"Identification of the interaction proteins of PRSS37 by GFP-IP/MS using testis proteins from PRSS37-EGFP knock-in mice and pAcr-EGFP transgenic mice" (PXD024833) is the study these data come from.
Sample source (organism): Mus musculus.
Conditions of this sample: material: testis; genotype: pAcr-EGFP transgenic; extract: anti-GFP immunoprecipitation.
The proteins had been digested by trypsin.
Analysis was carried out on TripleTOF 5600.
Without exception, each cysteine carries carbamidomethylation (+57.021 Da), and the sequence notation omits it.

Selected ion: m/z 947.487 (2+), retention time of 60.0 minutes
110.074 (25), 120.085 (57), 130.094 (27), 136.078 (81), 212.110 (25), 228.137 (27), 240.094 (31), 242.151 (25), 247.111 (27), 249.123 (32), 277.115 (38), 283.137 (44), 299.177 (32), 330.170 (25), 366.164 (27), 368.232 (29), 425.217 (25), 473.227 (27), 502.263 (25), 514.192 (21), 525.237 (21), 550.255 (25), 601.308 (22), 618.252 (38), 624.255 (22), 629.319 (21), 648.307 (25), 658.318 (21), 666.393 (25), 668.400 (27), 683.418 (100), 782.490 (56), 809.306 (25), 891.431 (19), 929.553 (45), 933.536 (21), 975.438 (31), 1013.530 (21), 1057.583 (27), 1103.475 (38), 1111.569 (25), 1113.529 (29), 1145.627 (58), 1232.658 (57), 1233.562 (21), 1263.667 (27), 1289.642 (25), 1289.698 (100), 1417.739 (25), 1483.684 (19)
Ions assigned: y(6) 683.418, y(10) 1145.627, y(11) 1232.658, y(7) 782.490, y(8) 929.553, y(6)-17 666.393, y(13) 1417.739
Ranking:
1) LSFEQGSSEFVPVVVNR 0.90
Elemental formula: C85H132N22O27
Theoretical neutral mass: 1892.9632 Da
Matched intensity: 22%
Bond coverage: 6 of 16
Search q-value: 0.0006
Precursor neutral mass: 1892.959 Da